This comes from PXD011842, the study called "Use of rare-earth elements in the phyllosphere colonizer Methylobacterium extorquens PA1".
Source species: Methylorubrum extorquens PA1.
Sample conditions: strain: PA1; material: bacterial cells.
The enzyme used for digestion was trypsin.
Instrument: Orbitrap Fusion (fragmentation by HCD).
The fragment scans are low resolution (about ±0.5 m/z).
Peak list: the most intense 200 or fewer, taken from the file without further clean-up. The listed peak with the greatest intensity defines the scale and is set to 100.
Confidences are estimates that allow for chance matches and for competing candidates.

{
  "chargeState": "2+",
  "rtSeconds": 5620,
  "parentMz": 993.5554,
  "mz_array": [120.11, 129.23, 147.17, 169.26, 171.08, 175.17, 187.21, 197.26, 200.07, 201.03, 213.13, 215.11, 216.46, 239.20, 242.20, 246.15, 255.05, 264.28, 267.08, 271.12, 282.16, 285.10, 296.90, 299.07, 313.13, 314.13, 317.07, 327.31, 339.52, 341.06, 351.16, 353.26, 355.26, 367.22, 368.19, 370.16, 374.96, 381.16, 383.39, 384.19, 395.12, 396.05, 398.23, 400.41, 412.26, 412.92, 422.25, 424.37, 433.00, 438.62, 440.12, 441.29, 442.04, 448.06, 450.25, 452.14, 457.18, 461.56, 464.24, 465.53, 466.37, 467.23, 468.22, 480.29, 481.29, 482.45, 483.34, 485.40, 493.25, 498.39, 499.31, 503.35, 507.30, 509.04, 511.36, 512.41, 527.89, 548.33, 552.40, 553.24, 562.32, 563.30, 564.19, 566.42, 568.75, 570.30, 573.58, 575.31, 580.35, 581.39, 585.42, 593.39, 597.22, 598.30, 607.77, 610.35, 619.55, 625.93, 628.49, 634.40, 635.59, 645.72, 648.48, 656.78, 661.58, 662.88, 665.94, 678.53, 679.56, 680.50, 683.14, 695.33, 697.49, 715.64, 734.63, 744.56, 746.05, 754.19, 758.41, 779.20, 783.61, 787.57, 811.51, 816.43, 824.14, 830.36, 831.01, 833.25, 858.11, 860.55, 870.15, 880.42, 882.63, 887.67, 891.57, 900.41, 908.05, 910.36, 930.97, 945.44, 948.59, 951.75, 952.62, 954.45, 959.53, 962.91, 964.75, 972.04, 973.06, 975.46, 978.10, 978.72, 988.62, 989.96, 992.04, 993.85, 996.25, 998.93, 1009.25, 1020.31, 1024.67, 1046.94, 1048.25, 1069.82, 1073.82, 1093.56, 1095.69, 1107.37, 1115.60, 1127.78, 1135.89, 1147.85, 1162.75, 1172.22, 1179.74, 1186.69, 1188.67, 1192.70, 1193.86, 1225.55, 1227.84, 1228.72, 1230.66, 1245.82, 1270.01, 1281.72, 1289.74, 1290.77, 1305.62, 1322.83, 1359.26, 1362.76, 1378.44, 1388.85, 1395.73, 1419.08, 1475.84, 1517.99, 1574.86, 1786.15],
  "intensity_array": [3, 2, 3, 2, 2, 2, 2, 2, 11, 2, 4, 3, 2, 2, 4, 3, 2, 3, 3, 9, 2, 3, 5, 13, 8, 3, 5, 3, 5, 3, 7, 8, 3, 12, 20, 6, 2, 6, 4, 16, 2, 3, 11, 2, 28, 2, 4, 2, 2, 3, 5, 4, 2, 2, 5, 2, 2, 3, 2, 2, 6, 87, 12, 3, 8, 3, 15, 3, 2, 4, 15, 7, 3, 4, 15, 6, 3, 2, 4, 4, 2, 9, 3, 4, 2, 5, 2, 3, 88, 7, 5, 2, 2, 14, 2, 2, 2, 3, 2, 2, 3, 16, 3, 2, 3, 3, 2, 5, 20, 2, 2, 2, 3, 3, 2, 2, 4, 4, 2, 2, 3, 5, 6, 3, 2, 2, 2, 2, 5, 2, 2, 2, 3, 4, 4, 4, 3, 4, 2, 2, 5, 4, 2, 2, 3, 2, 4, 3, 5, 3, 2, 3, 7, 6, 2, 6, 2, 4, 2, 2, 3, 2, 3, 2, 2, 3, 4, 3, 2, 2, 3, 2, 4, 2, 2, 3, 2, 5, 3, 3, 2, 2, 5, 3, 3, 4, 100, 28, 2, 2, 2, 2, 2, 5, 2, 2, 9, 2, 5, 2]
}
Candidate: GAAVLVSVPGFTGDIVSVAAR
Estimated probability: 99%
Modified residues: none | Calculated mass: 1985.0946 Da | Mass error: +0.8 ppm | Bonds covered: 12 of 20 | Source protein: Putative thiamine-phosphate pyrophosphorylase (TMP pyrophosphorylase) (TMP-PPase) (Thiamine-phosphate synthase) (KEC54_13310, A0A1P8QUG3) | Location: 72-92 | Precursor neutral mass: 1985.096 Da | Stretches of unproven order: G1-A3, G10-F11, T12-V16, S17-V18
Interpreted peaks: 120.11 = Imm-F, 175.17 = y1, 200.07 = b3, 246.15 = y2, 271.12 = a4, 299.07 = b4, 317.07 = y3, 384.19 = a5, 398.23 = y4-H2O, 412.26 = b5, 483.34 = a6, 493.25 = b6-H2O, 503.35 = y5, 511.36 = b6, 512.41 = b6 13C, 570.30 = a7, 580.35 = b7-H2O, 581.39 = b7-H2O 13C, 598.30 = b7, 645.72 = y13^2+, 679.56 = b8-H2O, 680.50 = b8-H2O 13C, 988.62 = y10, 1192.70 = y12, 1193.86 = y12 13C, 1289.74 = y13, 1290.77 = y13 13C, 1388.85 = y14, 1475.84 = y15, 1574.86 = y16